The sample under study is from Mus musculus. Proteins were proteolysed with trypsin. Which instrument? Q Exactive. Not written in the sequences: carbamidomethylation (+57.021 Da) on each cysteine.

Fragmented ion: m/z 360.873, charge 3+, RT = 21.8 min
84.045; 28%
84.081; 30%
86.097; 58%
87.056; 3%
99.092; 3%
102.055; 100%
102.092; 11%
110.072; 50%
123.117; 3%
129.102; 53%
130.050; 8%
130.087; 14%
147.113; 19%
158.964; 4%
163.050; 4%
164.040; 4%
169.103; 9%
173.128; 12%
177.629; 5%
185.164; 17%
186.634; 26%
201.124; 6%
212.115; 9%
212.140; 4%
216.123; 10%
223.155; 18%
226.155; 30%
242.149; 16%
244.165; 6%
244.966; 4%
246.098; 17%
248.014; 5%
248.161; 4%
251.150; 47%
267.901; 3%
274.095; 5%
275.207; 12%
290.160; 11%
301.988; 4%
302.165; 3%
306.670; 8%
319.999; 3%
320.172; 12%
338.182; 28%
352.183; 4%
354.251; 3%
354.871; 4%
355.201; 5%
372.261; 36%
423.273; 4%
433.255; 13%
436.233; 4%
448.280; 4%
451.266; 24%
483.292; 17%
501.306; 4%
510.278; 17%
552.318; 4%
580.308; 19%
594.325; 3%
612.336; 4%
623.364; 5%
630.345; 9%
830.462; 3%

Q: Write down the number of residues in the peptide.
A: 9 residues long.

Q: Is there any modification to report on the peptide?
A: No, none.

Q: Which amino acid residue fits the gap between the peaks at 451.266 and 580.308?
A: The residue matching the gap of 129.042 is glutamate (E), residue mass 129.043.

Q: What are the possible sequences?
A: HLSLEEPKK [99%]

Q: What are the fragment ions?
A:
* 147.113 = y1
* 275.207 = y2
* 372.261 = y3
* 186.634 = y3++
* 501.306 = y4
* 630.345 = y5
* 830.462 = y7
* 251.150 = b2
* 338.182 = b3
* 451.266 = b4
* 580.308 = b5
* 129.102 = y1-H2O
* 130.087 = y1-NH3
* 354.251 = y3-H2O
* 483.292 = y4-H2O
* 242.149 = y4-H2O++
* 612.336 = y5-H2O
* 306.670 = y5-H2O++
* 320.172 = b3-H2O
* 433.255 = b4-H2O
* 223.155 = a2
* 423.273 = a4
* 354.871 = prec-H2O+++
* 355.201 = prec-NH3+++
* 173.128 = int. LS-CO
* 201.124 = int. LS
* 226.155 = int. PK
* 84.045 = E-H2O immonium
* 84.081 = K-NH3 immonium
* 86.097 = L/I immonium
* 102.055 = E immonium
* 110.072 = H immonium

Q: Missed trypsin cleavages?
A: Number missed: 1, directly after K8.

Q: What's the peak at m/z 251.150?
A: The signal at m/z 251.150 corresponds to b2, namely the first 2 residues (HL), charge 1+.

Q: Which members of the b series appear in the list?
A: b2, b3, b4 and b5.

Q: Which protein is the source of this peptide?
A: Insulin-like growth factor-binding protein 2 (Igfbp2, P47877), residues 189 to 197.